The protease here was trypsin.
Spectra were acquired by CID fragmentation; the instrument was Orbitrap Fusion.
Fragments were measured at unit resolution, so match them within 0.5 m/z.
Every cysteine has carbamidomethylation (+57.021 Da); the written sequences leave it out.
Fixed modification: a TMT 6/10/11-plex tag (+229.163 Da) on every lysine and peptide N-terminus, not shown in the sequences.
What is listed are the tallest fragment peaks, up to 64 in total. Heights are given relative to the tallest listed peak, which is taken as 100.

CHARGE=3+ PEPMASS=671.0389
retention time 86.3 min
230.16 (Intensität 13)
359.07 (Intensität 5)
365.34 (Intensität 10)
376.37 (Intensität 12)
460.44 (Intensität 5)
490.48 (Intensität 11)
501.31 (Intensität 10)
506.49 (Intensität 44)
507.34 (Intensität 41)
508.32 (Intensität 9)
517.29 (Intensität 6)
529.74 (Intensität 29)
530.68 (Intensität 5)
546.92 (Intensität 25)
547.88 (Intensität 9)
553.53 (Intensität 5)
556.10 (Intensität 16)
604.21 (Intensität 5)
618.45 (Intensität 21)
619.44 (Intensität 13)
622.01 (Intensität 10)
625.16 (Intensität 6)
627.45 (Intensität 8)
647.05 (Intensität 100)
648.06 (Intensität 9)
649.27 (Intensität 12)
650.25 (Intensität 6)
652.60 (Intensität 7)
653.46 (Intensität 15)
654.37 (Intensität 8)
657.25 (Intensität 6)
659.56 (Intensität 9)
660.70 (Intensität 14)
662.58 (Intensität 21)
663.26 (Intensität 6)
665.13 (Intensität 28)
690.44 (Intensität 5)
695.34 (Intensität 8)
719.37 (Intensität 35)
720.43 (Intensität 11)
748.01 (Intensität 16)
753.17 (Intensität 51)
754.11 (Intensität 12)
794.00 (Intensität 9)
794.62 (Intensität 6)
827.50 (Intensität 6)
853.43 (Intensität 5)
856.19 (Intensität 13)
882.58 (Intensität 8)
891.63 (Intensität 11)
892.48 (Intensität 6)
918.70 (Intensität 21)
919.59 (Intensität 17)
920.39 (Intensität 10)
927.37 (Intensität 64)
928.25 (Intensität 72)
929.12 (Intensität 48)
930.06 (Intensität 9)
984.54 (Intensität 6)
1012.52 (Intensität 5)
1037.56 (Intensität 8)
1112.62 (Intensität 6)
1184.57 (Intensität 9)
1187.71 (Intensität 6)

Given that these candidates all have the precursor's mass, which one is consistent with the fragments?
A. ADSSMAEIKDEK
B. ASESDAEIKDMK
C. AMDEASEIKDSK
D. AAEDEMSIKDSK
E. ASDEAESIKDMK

It is B, ASESDAEIKDMK. Series b and y, matched ions: 3 for A, 14 for B, 3 for C, 3 for D and 10 for E.

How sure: firm, 99%
Labelled peaks: 376.37 y1 +K; 546.92 y5++; 647.05 y7++ +AE; 748.01 y9++ +SD; 856.19 y11++ +SE; 517.29 b3 +ASE; 604.21 b4 +S; 719.37 b5 +D; 460.44 b7++ +AE; 753.17 b10++ +IKD; 490.48 y4++ or y2-NH3; 665.13 prec-H2O+++; 720.43 b5 isotope